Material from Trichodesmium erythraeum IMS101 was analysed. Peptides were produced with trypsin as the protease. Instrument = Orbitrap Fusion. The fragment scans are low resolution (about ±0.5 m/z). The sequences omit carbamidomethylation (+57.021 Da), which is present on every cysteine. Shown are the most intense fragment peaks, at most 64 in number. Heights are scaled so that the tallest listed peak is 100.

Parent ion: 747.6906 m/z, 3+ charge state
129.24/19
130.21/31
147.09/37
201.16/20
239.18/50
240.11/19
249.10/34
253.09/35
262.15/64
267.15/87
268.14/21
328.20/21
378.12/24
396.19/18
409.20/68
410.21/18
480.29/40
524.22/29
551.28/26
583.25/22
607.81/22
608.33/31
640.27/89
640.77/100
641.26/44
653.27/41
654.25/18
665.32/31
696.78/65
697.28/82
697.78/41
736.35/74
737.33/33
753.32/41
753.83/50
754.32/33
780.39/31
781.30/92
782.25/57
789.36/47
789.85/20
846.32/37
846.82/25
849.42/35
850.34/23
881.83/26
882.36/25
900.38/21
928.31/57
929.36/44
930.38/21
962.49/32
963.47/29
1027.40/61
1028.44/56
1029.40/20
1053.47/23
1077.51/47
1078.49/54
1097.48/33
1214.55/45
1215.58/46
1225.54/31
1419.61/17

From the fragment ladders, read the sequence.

At charge 3+, a precursor m/z of 747.6906 gives a neutral mass of 2240.050 Da.

y fragments, read from the C-terminus, starting with one water and one proton (19.018):
y1 147.09: +128.07 = K/Q
y2 262.15: +115.06 = D
y3 409.20: +147.05 = F
y4 480.29: +71.09 = A
y5 551.28: +70.99 = A
y6 665.32: +114.04 = N
y7 736.35: +71.03 = A
y8 849.42: +113.07 = L/I
y9 962.49: +113.07 = L/I
y10 1077.51: +115.02 = D
y11 1214.55: +137.04 = H
Step from the last y ion to MH+: 1026.51 = an unassigned stretch

b series, read from the N-terminus, starting from a proton (1.007):
b2 267.15: +266.14 = possibly E + H (order not shown)
b3 396.19: +129.04 = E
b(n) 524.22: +128.03 = possibly K/Q, or A + G (order not shown)
b(n) 653.27: +129.05 = E
b(n) 781.30: +128.03 = K/Q
b(n) 928.31: +147.01 = F
b(n) 1027.40: +99.09 = V

These singly charged ions give only part of the sequence: <266.14>E<128.03>E(K/Q)FVHDLLANAAFD(K/Q). Leu and Ile weigh the same, so both are written L.

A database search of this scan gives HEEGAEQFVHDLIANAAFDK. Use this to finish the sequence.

The gap of 266.14 is HE, calculated 266.102.
The gap of 128.03 is GA, calculated 128.059.
Calculated mass 2240.050 Da; observed 2240.050 Da.

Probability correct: 0.99
Fragment annotation:
* 147.09 = y1
* 239.18 = a2
* 249.10 = b2-H2O
* 262.15 = y2
* 267.15 = b2
* 378.12 = b3-H2O
* 396.19 = b3
* 409.20 = y3
* 410.21 = y3 isotope
* 480.29 = y4
* 524.22 = b5
* 551.28 = y5
* 583.25 = b10++
* 607.81 = y11++
* 640.77 = b11++
* 653.27 = b6
* 654.25 = b6 isotope
* 665.32 = y6
* 697.28 = b12++
* 736.35 = y7
* 737.33 = y7 isotope
* 753.83 = b13++
* 781.30 = b7
* 782.25 = b7 isotope
* 789.36 = b14++
* 846.32 = b15++
* 849.42 = y8
* 850.34 = y8 isotope
* 881.83 = b16++
* 900.38 = a8
* 928.31 = b8
* 962.49 = y9
* 1027.40 = b9
* 1077.51 = y10
* 1214.55 = y11